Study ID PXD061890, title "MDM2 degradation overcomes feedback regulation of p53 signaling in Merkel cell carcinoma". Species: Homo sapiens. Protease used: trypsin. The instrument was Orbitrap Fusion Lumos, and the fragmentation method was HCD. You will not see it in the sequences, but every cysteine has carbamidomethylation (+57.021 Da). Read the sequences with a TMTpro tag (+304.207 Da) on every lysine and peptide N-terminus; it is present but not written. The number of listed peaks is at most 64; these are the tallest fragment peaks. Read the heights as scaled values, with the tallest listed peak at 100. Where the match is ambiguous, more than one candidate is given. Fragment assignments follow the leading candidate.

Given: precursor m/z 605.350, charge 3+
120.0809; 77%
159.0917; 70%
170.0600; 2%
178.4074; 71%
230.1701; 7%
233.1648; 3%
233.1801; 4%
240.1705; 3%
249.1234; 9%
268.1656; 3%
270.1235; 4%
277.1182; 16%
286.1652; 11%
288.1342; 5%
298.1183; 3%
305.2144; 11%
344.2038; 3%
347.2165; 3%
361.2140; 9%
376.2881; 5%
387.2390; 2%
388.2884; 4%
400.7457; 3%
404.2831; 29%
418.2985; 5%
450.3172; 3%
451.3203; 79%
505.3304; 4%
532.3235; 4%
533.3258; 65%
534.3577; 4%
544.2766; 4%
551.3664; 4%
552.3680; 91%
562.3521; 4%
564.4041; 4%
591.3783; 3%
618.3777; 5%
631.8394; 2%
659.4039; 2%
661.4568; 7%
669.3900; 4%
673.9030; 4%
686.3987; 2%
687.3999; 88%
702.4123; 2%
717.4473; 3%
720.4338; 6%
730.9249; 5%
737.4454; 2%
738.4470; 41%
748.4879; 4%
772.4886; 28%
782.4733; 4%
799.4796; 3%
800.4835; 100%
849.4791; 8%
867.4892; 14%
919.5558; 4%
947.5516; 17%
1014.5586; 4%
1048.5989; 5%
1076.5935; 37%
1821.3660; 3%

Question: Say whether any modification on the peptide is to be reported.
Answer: Modifications to report: none.

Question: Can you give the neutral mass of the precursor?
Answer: 1813.028 Da, which is the difference m/z − 1.00728 multiplied by 3.

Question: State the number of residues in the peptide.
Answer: Length: 10 residues.

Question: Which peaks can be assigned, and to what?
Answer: 451.3203: y1 +K; 552.3680: y2 +T; 738.4470: y3 +W; 867.4892: y4 +E; 1014.5586: y5 +F; 404.2831: b1 +V; 533.3258: b2 +E; 687.3999: b4 +PG; 800.4835: b5 +L; 947.5516: b6 +F; 1076.5935: b7 +E; 534.3577: y2-H2O; 720.4338: y3-H2O; 361.2140: y3-NH3^2+; 849.4791: y4-H2O; 669.3900: b4-H2O; 782.4733: b5-H2O; 376.2881: a1; 505.3304: a2; 659.4039: a4; 772.4886: a5; 919.5558: a6; 1048.5989: a7; 249.1234: internal-FE-CO; 268.1656: internal-PGL; 270.1235: internal-WT-H2O; 277.1182: internal-FE; 288.1342: internal-WT; 544.2766: internal-PGLFE; 120.0809: immonium F; 159.0917: immonium W; 305.2144: cleaved tag

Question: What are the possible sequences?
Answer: VEPGLFEWTK 85%; alternatively VEPGIFEWTK 10%
The sequence fits with Ile and with Leu.

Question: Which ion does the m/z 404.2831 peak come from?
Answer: What appears at m/z 404.2831 is b1, namely the first residue (V), charge 1+.